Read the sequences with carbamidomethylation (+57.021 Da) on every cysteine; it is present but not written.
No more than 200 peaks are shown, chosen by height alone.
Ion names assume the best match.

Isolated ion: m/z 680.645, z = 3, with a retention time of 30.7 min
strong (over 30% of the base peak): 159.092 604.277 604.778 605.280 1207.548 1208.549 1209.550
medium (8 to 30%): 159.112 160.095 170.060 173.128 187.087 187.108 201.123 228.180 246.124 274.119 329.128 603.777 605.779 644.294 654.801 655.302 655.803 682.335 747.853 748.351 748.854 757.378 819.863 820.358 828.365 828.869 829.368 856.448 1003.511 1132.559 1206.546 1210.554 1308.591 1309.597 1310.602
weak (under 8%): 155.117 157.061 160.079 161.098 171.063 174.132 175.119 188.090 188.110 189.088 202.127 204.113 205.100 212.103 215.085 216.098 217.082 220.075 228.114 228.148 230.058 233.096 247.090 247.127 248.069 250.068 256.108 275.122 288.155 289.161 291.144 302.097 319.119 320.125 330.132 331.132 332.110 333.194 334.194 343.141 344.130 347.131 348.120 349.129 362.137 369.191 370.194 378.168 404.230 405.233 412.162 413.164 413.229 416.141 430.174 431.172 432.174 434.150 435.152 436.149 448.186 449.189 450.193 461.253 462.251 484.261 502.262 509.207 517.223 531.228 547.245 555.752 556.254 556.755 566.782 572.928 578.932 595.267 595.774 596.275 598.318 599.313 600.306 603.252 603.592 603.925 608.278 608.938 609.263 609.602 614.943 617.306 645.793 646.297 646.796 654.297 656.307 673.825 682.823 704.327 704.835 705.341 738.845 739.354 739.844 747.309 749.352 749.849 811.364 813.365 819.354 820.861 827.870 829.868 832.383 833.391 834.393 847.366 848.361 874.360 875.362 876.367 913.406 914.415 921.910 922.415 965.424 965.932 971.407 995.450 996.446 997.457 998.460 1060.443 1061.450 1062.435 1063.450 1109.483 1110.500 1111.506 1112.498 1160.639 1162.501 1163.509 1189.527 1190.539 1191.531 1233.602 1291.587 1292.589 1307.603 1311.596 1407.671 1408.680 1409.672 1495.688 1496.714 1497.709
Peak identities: 159.09 [immonium W] | 160.10 [immonium W M+1] | 161.10 [immonium W M+2] | 173.13 [a2+] | 174.13 [a2+ M+1] | 201.12 [b2+] | 202.13 [b2+ M+1] | 288.16 [int(SVT)] | 291.14 [y5-NH3++] | 333.19 [y2+] | 369.19 [b3-H2O+] | 404.23 [y3+] | 416.14 [int(SWC-H2O)] | 434.15 [int(SWC)] | 448.19 [int(CSVT)] | 449.19 [int(CSVT) M+1] | 461.25 [y4+] | 547.25 [b4+] | 595.27 [y10-NH3++] | 598.32 [y5+] | 603.78 [y10++] | 645.79 [y11-NH3++] | 646.30 [y11-NH3++ M+1] | 646.80 [y11-NH3++ M+2] | 654.30 [y11++] | 738.85 [y13-NH3++] | 832.38 [y7+] | 995.45 [y8+] | 1109.48 [y9+] | 1189.53 [y10-NH3+] | 1190.54 [b10-H2O+] | 1206.55 [y10+] | 1208.55 [b10+] | 1209.55 [b10+ M+1] | 1210.55 [b10+ M+2] | 1307.60 [y11+]
Candidate: ISWCSVTPNYD[Dehydrated]HHGAWK
Confidence: highly likely
Monoisotopic mass: 2038.9108 Da; Intensity explained: 28%; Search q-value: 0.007

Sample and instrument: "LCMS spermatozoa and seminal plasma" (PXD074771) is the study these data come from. Sample: Equus caballus. The sample: material: spermatozoa (semen pellet). Proteins were cut into peptides with trypsin. Spectra were acquired by HCD fragmentation; the instrument was Q Exactive HF.